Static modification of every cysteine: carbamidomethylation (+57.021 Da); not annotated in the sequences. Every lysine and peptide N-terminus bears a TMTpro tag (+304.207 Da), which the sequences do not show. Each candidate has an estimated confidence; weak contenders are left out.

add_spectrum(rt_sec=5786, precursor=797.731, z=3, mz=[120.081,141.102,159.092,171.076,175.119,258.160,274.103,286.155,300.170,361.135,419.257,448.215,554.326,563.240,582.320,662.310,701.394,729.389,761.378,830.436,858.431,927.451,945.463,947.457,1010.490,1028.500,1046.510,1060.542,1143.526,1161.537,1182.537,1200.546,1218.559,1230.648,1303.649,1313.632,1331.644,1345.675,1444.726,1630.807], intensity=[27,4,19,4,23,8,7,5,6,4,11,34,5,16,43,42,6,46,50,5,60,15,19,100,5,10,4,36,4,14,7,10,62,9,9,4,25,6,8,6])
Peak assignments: 120.081: imm(F), 159.092: imm(W), 175.119: y1+, 258.160: internal-WV-CO, 274.103: internal-TDG, 286.155: internal-WV, 300.170: internal-IW, 361.135: internal-STDG, 419.257: b1+, 448.215: y4+, 554.326: a2+, 563.240: y5+, 582.320: b2+, 662.310: y6+, 701.394: a3+, 729.389: b3+, 761.378: y7+, 830.436: a4+, 858.431: b4+, 927.451: b5-H2O+, 945.463: b5+, 947.457: y8+, 1028.500: b6-H2O+, 1046.510: b6+, 1060.542: y9+, 1143.526: b7-H2O+, 1161.537: b7+, 1200.546: b8-H2O+, 1218.559: b8+, 1230.648: y11+, 1303.649: a9+, 1313.632: b9-H2O+, 1331.644: b9+, 1345.675: y12+, 1444.726: b10+, 1630.807: b11+
Plausible peptides:
1) NYFESTDGLIWVVDSADR (99%)
Modified residues: only the fixed ones; Elemental formula: C101[13C]7H160N24[15N]2O35; Calculated mass: 2390.1715 Da; Intensity explained: 97%; Backbone bonds with an ion: 15 of 17; Order not shown by the fragments: S15-D17

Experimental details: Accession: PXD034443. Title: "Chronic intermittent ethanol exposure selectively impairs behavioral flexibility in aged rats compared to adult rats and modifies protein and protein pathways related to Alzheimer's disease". The sample originates from Rattus norvegicus. Recorded for this sample: material: hippocampus; time: aged (70 weeks old at start); tmt mix: ethanol gavage and water gavage rats; fraction: 22. The proteins had been digested by trypsin. Mass spectrometer used: Q Exactive HF.